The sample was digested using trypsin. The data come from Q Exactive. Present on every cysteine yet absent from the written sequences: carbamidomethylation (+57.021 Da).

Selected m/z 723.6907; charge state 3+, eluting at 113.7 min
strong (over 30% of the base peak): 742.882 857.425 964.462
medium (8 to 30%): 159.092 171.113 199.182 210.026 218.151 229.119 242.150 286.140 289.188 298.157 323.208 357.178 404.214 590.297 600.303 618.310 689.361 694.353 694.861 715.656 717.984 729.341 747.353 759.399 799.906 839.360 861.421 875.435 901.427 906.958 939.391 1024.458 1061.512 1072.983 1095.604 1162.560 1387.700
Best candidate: AGLDVDNPPKTWGEVWDAAK
Certainty: very high
Observed mass: 2168.050 Da
Residues the ladder does not order: A1-L3, P9-K10, G13-E14, A19-K20
Fragment assignments: y(2) 218.151 | y(3) 289.188 | y(4) 404.214 | y(5) 590.297 | y(6) 689.361 | y(8) 875.435 | y(9) 1061.512 | y(10) 1162.560 | y(12) 1387.700 | y(12)++ 694.353 | y(13)++ 742.882 | y(14)++ 799.906 | y(15)++ 857.425 | y(16)++ 906.958 | y(17)++ 964.462 | b(3) 242.150 | b(4) 357.178 | b(9)-H2O 861.421 | int GL 171.113 | int LD 229.119 | int GLD 286.140 | int PPK 323.208 | Imm-W 159.092